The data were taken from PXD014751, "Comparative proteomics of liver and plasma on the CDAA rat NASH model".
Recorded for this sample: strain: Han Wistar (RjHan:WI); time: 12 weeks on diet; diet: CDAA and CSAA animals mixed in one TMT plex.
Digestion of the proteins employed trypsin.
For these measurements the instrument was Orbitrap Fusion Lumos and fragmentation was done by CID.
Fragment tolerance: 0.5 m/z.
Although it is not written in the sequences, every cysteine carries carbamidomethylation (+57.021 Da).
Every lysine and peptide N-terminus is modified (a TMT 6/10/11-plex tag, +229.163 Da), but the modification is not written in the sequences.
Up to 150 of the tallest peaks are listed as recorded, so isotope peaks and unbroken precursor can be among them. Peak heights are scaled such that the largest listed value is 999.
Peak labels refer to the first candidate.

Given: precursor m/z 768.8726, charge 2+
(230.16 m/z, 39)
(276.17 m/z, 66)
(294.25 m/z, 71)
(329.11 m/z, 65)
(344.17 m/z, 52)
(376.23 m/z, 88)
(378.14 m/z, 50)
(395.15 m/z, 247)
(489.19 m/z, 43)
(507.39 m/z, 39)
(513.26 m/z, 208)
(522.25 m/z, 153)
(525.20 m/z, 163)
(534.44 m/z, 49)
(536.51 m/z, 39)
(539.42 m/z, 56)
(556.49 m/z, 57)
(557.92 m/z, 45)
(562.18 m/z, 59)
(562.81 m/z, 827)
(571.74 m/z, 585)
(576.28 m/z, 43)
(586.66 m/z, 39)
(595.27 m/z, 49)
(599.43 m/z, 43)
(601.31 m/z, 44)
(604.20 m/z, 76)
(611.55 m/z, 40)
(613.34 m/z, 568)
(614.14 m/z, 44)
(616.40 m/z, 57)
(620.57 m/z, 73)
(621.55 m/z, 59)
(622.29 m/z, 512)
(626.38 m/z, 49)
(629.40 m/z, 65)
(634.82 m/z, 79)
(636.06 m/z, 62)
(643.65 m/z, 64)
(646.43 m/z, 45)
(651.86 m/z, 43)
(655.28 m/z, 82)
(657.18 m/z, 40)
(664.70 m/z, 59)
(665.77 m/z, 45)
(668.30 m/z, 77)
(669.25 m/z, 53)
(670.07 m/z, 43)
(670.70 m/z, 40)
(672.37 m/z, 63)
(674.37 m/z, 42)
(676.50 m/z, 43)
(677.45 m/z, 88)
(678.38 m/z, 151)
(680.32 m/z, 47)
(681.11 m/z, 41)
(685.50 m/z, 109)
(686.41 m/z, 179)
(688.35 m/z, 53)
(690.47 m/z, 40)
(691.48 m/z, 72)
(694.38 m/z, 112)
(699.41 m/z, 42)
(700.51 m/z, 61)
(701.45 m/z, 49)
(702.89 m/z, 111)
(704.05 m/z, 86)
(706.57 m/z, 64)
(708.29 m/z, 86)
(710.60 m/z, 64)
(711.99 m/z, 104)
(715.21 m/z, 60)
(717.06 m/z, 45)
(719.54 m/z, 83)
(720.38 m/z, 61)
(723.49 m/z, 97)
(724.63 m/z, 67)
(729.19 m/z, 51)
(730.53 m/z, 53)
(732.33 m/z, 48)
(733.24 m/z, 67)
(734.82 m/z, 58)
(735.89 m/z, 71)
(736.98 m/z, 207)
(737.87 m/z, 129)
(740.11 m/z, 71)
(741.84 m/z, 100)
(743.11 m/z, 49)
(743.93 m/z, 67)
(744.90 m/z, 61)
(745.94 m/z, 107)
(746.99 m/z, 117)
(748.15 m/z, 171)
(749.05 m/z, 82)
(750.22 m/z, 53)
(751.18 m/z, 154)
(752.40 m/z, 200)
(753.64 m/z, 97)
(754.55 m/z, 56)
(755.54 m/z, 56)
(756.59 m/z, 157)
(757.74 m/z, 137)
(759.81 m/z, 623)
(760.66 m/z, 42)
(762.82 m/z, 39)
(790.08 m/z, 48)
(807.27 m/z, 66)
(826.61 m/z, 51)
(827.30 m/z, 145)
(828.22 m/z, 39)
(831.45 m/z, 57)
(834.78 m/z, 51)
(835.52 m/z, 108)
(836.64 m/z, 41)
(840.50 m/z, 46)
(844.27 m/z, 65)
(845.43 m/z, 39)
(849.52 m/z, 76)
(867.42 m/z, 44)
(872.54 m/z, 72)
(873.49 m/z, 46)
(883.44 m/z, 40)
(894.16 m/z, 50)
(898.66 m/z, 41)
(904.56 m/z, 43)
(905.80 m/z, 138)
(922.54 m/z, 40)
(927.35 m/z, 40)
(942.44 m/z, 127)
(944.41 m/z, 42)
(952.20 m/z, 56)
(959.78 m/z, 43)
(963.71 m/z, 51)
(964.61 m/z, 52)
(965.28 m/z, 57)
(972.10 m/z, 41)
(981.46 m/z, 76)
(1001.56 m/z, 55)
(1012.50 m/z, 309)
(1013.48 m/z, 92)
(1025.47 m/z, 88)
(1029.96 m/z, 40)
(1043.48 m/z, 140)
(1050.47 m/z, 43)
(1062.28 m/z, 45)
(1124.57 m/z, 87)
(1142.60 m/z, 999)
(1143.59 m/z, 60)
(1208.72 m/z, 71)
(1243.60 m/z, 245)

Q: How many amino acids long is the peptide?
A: Length: 11 residues.

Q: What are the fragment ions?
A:
y3 +TQF 395.15
y5 +TV 595.27
y9 981.46
b5 827.30
b6 +D 942.44
b7 +T 1043.48
b8 +V 1142.60
b9 +T 1243.60
y2-H2O 276.17
y3-NH3 378.14
b7-H2O 1025.47
b8-H2O 1124.57
parent-H2O++ 759.81
b5 13C 828.22
b8 13C 1143.59

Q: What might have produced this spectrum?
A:
  YYEAADTVTQF (99%)

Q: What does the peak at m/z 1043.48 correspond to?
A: The signal at m/z 1043.48 is annotated b7: the first 7 residues (YYEAADT), charge 1+.

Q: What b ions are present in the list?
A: b5, b6, b7, b8 and b9.